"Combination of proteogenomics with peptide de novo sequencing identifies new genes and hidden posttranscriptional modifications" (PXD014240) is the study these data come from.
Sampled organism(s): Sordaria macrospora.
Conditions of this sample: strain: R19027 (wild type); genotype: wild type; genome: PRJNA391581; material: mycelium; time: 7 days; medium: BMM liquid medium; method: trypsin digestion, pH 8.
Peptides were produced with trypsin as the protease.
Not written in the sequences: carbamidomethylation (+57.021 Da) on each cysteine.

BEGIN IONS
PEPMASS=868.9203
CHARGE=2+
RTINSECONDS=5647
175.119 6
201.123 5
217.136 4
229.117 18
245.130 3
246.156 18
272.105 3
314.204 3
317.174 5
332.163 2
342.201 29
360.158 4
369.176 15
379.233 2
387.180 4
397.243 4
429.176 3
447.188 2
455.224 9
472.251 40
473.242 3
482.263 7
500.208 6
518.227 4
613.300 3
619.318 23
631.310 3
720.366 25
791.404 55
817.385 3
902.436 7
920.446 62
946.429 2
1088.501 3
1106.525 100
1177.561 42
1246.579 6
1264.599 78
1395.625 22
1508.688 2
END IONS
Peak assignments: [(175.119, "y1"), (246.156, "y2"), (472.251, "y4"), (619.318, "y5"), (720.366, "y6"), (791.404, "y7"), (920.446, "y8"), (1106.525, "y9"), (1177.561, "y10"), (1264.599, "y11"), (1395.625, "y12"), (229.117, "b2"), (342.201, "b3"), (473.242, "b4"), (631.310, "b6"), (817.385, "b7"), (946.429, "b8"), (902.436, "y8-H2O"), (1246.579, "y11-H2O"), (613.300, "b6-H2O"), (201.123, "a2"), (314.204, "a3"), (217.136, "internal-LM-CO"), (245.130, "internal-LM"), (332.163, "internal-LMS"), (360.158, "internal-DLM"), (447.188, "internal-DLMS")]
Proposed peptides:
  LDLMSAWEATFPEAR, probability 99%
PTMs: none
Peptide ends: one end was not made by the enzyme
Order not shown by the fragments: L1-D2, P12-E13